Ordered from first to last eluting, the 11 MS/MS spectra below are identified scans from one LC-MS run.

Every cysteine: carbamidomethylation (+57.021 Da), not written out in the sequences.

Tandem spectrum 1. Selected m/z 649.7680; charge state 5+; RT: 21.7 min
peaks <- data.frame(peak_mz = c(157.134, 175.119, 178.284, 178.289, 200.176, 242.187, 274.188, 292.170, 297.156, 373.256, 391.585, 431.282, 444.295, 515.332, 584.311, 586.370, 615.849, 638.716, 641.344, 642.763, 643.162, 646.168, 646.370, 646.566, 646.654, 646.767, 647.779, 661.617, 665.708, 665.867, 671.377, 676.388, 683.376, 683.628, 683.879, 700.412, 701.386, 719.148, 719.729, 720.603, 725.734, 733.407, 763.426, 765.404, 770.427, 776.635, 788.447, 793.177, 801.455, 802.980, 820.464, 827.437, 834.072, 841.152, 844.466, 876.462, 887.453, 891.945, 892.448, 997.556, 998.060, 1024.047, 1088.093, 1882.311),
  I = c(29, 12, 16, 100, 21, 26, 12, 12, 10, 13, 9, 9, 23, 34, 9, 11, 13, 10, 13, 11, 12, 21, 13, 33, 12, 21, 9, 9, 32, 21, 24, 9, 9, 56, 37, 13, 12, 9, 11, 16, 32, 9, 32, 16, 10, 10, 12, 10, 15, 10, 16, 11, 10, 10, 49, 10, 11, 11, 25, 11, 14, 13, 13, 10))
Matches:
1. KIPAHM[Oxidation]IIIASHRPDITTYLLGSNAAAVVR (high)
Monoisotopic mass: 3243.7914 Da
Cleavages seen: 12 of 29
Neutral mass: 3243.804 Da
Peak labels:
175.119 y1
274.188 y2
373.256 y3
444.295 y4
515.332 y5
586.370 y6
700.412 y7
844.466 y9
242.187 b2
671.377 b18^3
1088.093 b19^2
725.734 b19^3
763.426 b20^3
827.437 y9-NH3
997.556 b18-H2O^2
646.168 precursor-H2O^5
646.370 precursor-H2O^5+i
646.566 precursor-H2O^5+2i
646.767 precursor-H2O^5+3i
998.060 b18-H2O^2+i

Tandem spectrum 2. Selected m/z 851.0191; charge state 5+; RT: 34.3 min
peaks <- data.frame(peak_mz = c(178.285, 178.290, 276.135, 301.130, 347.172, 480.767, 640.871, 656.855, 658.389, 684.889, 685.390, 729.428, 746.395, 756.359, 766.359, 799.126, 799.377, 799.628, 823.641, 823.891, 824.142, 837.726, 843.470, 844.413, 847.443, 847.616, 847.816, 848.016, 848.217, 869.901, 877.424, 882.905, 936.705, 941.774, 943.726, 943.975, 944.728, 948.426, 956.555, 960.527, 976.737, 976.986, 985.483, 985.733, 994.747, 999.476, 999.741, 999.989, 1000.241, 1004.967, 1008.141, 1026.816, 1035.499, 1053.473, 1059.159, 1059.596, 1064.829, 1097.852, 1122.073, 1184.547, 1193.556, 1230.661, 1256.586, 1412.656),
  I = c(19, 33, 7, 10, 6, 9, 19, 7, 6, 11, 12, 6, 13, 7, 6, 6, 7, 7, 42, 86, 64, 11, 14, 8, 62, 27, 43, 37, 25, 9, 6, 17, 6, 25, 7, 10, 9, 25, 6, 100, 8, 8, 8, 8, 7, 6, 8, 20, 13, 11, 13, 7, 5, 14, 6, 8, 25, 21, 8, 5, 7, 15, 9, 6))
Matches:
1. YHVDFEHLHIGEETGMICVSRPTNPTGNVITDEELLK (high)
Monoisotopic mass: 4250.0412 Da
Cleavages seen: 12 of 36
Neutral mass: 4250.059 Da
Peak labels:
746.395 y6
847.443 y7
960.527 y8
480.767 y8^2
1059.596 y9
1230.661 y11
1122.073 y20^2
301.130 b2
882.905 b15^2
948.426 b16^2
1004.967 b17^2
837.726 b21^3
941.774 b24^3
1026.816 b27^3
1064.829 b28^3
1097.852 b29^3
847.616 precursor-NH3^5
847.816 precursor-NH3^5+i
848.016 precursor-NH3^5+2i
848.217 precursor-NH3^5+3i

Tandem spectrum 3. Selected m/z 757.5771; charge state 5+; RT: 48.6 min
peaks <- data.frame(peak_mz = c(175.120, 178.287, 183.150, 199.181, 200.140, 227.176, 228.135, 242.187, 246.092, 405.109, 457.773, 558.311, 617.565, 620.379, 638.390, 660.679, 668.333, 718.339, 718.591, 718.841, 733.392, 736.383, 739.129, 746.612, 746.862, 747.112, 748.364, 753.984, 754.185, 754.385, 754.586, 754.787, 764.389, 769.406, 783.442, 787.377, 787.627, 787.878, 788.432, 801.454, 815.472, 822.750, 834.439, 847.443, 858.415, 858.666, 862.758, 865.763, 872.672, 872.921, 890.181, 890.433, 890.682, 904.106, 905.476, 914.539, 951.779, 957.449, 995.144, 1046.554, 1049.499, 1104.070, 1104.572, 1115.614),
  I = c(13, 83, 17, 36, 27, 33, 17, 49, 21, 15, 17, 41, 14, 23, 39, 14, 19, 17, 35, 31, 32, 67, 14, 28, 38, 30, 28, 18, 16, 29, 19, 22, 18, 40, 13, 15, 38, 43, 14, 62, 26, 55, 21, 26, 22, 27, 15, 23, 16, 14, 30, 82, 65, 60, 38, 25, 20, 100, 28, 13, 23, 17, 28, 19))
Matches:
1. LIAGPSVYICDECVDLCNDIIREEIKEVAPHR (high)
Monoisotopic mass: 3782.8430 Da
Cleavages seen: 11 of 31
Neutral mass: 3782.849 Da
Peak labels:
175.120 y1
1046.554 y17^2
1104.070 y18^2
736.383 y18^3
769.406 y19^3
822.750 y20^3
865.763 y21^3
904.106 y22^3
957.449 y23^3
995.144 y24^3
1049.499 y25^3
227.176 b2
638.390 b7
801.454 b8
914.539 b9
620.379 b7-H2O
783.442 b8-H2O
199.181 a2
405.109 int CDE
1104.572 y18^2+i

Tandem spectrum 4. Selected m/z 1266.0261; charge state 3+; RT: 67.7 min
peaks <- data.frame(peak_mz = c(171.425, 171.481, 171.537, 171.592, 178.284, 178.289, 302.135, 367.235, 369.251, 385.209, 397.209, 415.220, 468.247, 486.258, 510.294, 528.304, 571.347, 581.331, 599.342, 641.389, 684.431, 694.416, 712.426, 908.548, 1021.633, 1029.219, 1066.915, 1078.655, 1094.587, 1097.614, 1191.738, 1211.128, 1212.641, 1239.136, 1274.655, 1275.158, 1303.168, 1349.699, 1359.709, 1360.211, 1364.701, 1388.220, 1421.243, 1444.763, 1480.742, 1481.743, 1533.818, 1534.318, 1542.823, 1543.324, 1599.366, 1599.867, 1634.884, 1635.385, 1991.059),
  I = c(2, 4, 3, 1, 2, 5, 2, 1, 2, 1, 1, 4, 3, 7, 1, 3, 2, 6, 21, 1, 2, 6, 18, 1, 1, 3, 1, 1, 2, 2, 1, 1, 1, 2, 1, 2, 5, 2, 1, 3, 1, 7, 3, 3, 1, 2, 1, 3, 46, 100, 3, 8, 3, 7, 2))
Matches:
1. ITEALAIPVIGIGAGNVTDGQILVMHDAFGITGGHIPK (high)
Monoisotopic mass: 3795.0393 Da
Cleavages seen: 14 of 37
Neutral mass: 3795.056 Da
Peak labels:
1097.614 y11
1212.641 y12
1349.699 y13
1480.742 y14
1239.136 y24^2
1274.655 y25^2
1303.168 y26^2
1359.709 y27^2
1388.220 y28^2
1444.763 y29^2
1542.823 y31^2
1599.366 y32^2
1634.884 y33^2
415.220 b4
528.304 b5
599.342 b6
712.426 b7
908.548 b9
1021.633 b10
1078.655 b11
1191.738 b12
1533.818 y31-H2O^2
1534.318 y31-NH3^2
397.209 b4-H2O
510.294 b5-H2O
581.331 b6-H2O
694.416 b7-H2O
571.347 a6
684.431 a7
302.135 int TEA
367.235 int PVIG
369.251 int ALAI
385.209 int EALA
1275.158 y25^2+i
1360.211 y27^2+i
1481.743 y14+i
1543.324 y31^2+i
1599.867 y32^2+i
1635.385 y33^2+i

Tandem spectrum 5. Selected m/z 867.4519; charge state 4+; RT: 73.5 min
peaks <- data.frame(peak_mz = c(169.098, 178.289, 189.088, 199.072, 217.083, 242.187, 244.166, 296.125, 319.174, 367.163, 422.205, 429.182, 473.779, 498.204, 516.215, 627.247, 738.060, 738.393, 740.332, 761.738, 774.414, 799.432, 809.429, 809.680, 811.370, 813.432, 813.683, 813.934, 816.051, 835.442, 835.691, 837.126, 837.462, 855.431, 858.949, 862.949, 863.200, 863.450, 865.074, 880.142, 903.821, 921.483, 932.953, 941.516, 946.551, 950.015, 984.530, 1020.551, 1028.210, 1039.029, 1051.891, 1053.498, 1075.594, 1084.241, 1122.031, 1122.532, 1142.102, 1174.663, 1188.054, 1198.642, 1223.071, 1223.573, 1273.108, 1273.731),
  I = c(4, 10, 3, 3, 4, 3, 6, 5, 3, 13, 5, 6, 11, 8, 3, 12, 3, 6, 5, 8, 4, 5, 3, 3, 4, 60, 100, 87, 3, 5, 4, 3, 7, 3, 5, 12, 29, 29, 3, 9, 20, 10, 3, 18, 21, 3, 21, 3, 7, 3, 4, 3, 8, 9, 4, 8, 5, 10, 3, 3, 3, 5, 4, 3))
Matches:
1. ESPAMEIAELIAQWHSGETLVVEPNIHQLPK (very high)
Monoisotopic mass: 3465.7602 Da
Cleavages seen: 17 of 30
Neutral mass: 3465.778 Da
Peak labels:
244.166 y2
946.551 y8
473.779 y8^2
1075.594 y9
1174.663 y10
1273.731 y11
837.462 y15^2
738.060 y19^3
1142.102 y20^2
761.738 y20^3
1198.642 y21^2
799.432 y21^3
837.126 y22^3
880.142 y23^3
903.821 y24^3
941.516 y25^3
984.530 y26^3
1028.210 y27^3
1051.891 y28^3
1084.241 y29^3
813.432 y29^4
217.083 b2
516.215 b5
199.072 b2-H2O
296.125 b3-H2O
367.163 b4-H2O
498.204 b5-H2O
627.247 b6-H2O
740.332 b7-H2O
811.370 b8-H2O
1053.498 b10-H2O
189.088 a2
862.949 precursor-H2O^4
863.200 precursor-NH3^4
169.098 int PA
429.182 int PAME
738.393 y19^3+i
813.683 y29^4+i
813.934 y29^4+2i
863.450 precursor-NH3^4+i

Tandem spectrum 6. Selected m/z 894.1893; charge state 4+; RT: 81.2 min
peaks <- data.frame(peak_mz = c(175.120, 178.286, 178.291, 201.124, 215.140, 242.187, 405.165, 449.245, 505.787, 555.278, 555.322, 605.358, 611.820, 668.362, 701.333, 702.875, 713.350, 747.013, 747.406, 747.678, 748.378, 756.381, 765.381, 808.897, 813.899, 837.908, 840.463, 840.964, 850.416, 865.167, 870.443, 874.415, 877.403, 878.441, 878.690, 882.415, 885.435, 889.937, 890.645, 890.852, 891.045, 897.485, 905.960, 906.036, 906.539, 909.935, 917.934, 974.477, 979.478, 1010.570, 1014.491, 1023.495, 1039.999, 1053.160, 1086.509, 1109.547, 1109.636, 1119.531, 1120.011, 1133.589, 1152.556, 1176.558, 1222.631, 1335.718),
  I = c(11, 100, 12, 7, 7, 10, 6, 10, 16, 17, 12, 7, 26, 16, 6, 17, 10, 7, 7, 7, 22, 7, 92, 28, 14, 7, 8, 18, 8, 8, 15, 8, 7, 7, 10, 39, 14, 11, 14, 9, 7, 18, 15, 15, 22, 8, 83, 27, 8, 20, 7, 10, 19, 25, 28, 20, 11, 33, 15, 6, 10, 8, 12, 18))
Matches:
1. DM[Oxidation]IQNHLLQILCMIAM[Oxidation]SPPSDLSADSIRDEK (high)
Monoisotopic mass: 3572.6983 Da
Cleavages seen: 11 of 30
Neutral mass: 3572.728 Da
Peak labels:
747.406 y6
1133.589 y10
765.381 y14^2
808.897 y15^2
882.415 y16^2
917.934 y17^2
974.477 y18^2
1039.999 y19^2
1120.011 y20^2
747.013 y20^3
1176.558 y21^2
1109.547 b9
555.278 b9^2
1222.631 b10
611.820 b10^2
1335.718 b11
668.362 b11^2
748.378 b12^2
813.899 b13^2
870.443 b14^2
905.960 b15^2
979.478 b16^2
756.381 y14-H2O^2
850.416 y16-CH4SO^2
889.937 precursor-NH3^4
201.124 int LS
405.165 int LCM

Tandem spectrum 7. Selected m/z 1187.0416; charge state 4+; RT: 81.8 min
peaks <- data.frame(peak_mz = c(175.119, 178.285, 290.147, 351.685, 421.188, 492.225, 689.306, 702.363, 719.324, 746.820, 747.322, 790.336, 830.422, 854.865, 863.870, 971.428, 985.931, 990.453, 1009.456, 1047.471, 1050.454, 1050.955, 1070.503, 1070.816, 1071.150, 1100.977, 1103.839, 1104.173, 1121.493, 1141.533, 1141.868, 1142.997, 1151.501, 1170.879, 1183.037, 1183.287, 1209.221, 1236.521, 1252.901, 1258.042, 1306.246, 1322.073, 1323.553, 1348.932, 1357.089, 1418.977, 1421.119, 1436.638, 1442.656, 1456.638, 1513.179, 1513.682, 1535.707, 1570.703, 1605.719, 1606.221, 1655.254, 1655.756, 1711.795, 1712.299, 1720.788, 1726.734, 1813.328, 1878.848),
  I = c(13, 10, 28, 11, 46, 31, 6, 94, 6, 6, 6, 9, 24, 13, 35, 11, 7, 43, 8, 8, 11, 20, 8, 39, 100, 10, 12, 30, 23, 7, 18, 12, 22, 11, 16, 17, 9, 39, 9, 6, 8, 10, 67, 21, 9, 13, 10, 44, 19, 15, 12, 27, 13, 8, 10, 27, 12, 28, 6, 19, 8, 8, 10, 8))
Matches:
1. HDREQYQLFCDSFPFETTPDQAQAINAVLSDMCQPLAMDR (very high)
Monoisotopic mass: 4744.1091 Da
Cleavages seen: 25 of 39
Neutral mass: 4744.137 Da
Peak labels:
175.119 y1
290.147 y2
421.188 y3
492.225 y4
702.363 y6
351.685 y6^2
830.422 y7
990.453 y8
1121.493 y9
1236.521 y10
1323.553 y11
1436.638 y12
1535.707 y13
1720.788 y15
1070.503 b8
689.306 b10^2
746.820 b11^2
790.336 b12^2
1726.734 b13
863.870 b13^2
985.931 b15^2
1050.454 b16^2
1100.977 b17^2
1151.501 b18^2
1357.089 b22^2
1421.119 b23^2
1456.638 b24^2
971.428 b24^3
1513.179 b25^2
1605.719 b27^2
1070.816 b27^3
1655.254 b28^2
1103.839 b28^3
1711.795 b29^2
1141.533 b29^3
854.865 b13-H2O^2
1142.997 b18-NH3^2
747.322 b11^2+i
1050.955 b16^2+i
1071.150 b27^3+i
1104.173 b28^3+i
1141.868 b29^3+i
1513.682 b25^2+i
1606.221 b27^2+i
1655.756 b28^2+i
1712.299 b29^2+i

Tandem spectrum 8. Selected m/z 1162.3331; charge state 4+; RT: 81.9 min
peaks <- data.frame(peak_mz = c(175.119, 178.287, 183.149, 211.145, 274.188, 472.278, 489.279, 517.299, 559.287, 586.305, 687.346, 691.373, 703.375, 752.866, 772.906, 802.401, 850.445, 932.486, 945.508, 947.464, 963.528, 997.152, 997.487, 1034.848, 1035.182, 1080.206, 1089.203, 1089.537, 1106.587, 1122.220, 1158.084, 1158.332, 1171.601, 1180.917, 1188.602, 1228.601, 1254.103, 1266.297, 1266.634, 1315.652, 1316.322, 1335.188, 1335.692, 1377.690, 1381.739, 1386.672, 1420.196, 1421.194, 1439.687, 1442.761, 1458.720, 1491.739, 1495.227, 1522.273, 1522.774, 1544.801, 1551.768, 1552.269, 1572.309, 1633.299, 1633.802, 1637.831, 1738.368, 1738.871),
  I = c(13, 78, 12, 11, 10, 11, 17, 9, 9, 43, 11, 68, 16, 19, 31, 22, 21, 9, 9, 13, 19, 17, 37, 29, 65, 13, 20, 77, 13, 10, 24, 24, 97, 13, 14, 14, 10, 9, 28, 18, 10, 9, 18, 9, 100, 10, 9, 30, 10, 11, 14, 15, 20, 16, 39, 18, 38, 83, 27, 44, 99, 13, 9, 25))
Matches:
1. YREQLLENAAGQMVCTIDIYHPCLLLYPLPEWEIIEQK (high)
Monoisotopic mass: 4645.3059 Da
Cleavages seen: 13 of 37
Neutral mass: 4645.303 Da
Peak labels:
517.299 y4
945.508 y7
1171.601 y9
586.305 y9^2
1381.739 y11
691.373 y11^2
1544.801 y12
772.906 y12^2
1335.188 y21^2
1522.273 y24^2
932.486 b7
559.287 b9^2
1188.602 b10
687.346 b12^2
752.866 b13^2
802.401 b14^2
1495.227 b25^2
997.152 b25^3
1551.768 b26^2
1034.848 b26^3
1633.299 b27^2
1089.203 b27^3
1738.368 b29^2
1228.601 b11-NH3
1158.084 precursor-NH3^4
183.149 int PL-CO
211.145 int PL
997.487 b25^3+i
1035.182 b26^3+i
1158.332 precursor-NH3^4+i
1335.692 y21^2+i
1522.774 y24^2+i
1552.269 b26^2+i
1633.802 b27^2+i
1738.871 b29^2+i

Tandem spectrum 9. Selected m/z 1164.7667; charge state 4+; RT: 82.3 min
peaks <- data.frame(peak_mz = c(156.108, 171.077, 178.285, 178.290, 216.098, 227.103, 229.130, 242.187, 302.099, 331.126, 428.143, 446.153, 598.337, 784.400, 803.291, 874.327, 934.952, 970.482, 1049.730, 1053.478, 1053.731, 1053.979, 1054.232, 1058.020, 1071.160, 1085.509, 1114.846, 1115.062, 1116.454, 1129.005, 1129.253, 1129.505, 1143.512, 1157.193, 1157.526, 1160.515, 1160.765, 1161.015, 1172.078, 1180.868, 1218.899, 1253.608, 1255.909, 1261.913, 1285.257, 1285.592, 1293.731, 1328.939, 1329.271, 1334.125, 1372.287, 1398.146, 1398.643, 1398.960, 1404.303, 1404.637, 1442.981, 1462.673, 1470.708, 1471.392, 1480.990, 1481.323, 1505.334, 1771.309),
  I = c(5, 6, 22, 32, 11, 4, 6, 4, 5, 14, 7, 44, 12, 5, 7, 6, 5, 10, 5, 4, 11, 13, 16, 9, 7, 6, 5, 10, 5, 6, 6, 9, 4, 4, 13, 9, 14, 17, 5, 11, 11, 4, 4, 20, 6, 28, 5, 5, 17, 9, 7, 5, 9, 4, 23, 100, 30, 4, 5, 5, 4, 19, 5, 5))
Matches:
1. SGADDPEMAEIAEECKQECYDLFVQAAQQEKDWADYLFR (very high)
Monoisotopic mass: 4655.0203 Da
Cleavages seen: 19 of 38
Neutral mass: 4655.038 Da
Peak labels:
598.337 y4
784.400 y6
970.482 y7
1085.509 y8
1470.708 y11
934.952 y15^2
1058.020 y17^2
1172.078 y19^2
1253.608 y20^2
1398.146 y22^2
1071.160 y25^3
1157.193 y27^3
1180.868 y28^3
1285.257 y31^3
1328.939 y32^3
1404.303 y34^3
1480.990 y36^3
216.098 b3
331.126 b4
446.153 b5
803.291 b8
874.327 b9
1116.454 b11
428.143 b5-H2O
1160.515 precursor-NH3^4
302.099 int ADD
1157.526 y27^3+i
1160.765 precursor-NH3^4+i
1161.015 precursor-NH3^4+2i
1329.271 y32^3+i
1398.643 y22^2+i
1404.637 y34^3+i
1481.323 y36^3+i

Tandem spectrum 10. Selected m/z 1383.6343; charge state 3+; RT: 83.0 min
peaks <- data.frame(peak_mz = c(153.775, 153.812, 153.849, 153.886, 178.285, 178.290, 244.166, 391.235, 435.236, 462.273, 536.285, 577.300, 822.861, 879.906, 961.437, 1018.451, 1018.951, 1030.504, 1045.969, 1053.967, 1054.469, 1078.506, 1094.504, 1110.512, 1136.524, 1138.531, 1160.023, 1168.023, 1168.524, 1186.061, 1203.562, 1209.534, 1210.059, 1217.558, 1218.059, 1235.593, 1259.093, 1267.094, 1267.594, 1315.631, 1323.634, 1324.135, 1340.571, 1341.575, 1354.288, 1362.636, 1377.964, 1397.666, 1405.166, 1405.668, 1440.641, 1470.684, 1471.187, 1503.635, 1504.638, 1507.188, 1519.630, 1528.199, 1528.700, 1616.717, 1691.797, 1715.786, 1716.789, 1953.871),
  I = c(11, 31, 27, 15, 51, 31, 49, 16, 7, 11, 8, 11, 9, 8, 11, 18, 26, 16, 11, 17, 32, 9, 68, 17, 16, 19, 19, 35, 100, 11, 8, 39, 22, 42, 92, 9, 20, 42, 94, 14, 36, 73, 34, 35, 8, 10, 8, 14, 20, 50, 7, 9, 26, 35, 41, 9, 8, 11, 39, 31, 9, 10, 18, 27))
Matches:
1. TYLNGDHVTHPDFM[Oxidation]LYDALDVVLYMDPM[Oxidation]CLDAFPK (very high)
Monoisotopic mass: 4147.8716 Da
Cleavages seen: 17 of 34
Neutral mass: 4147.881 Da
Peak labels:
244.166 y2
391.235 y3
462.273 y4
577.300 y5
1094.504 y9
1209.534 y10
1340.571 y11
1503.635 y12
1616.717 y13
1715.786 y14
1138.531 b10
1235.593 b11
822.861 b14^2
1018.451 b17^2
1053.967 b18^2
1110.512 b19^2
1168.023 b20^2
1217.558 b21^2
1267.094 b22^2
1323.634 b23^2
1405.166 b24^2
1470.684 b25^2
1528.199 b26^2
1030.504 y9-CH4SO
1377.964 precursor-NH3^3
435.236 int VTHP
1018.951 b17^2+i
1054.469 b18^2+i
1218.059 b21^2+i
1267.594 b22^2+i
1324.135 b23^2+i
1341.575 y11+i
1405.668 b24^2+i
1471.187 b25^2+i
1504.638 y12+i
1528.700 b26^2+i
1716.789 y14+i

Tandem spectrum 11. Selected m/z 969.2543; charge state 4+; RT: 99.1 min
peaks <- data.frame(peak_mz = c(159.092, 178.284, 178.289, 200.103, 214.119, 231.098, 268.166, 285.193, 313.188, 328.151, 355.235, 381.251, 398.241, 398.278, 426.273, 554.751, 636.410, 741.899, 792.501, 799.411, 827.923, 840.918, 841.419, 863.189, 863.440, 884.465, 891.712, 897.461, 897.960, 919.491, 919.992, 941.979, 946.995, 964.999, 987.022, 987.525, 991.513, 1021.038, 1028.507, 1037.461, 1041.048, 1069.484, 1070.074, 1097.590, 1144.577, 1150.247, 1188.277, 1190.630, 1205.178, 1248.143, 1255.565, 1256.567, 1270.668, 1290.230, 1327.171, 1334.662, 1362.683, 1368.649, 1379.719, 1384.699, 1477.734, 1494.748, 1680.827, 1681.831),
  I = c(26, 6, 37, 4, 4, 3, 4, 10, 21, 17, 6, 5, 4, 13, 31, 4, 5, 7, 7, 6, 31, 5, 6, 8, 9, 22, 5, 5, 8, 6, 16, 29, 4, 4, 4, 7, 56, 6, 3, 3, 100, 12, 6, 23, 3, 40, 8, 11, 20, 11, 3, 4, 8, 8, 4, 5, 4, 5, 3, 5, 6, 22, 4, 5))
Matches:
1. AAGLLPLGVEGENSADWIVVDLGDVIVHVMQEESRR (high)
Monoisotopic mass: 3872.9731 Da
Cleavages seen: 16 of 35
Neutral mass: 3872.988 Da
Peak labels:
741.899 y12^2
799.411 y13^2
827.923 y14^2
884.465 y15^2
941.979 y16^2
991.513 y17^2
1041.048 y18^2
1097.590 y19^2
1190.630 y20^2
1248.143 y21^2
1327.171 y23^2
1150.247 y31^3
200.103 b3
313.188 b4
426.273 b5
636.410 b7
792.501 b9
1379.719 b15
1494.748 b16
1680.827 b17
1362.683 b15-NH3
1477.734 b16-NH3
285.193 a4
398.278 a5
964.999 precursor-NH3^4
268.166 int PLG
355.235 int AGLL
381.251 int GLLP
159.092 imm(W)
1681.831 b17+i

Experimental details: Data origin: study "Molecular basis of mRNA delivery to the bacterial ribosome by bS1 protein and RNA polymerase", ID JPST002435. Source species: Escherichia coli. Sample conditions: fraction: peptide SEC fraction 5. Peptides were generated by digestion with trypsin. Data were collected with HCD fragmentation on Orbitrap Fusion Lumos.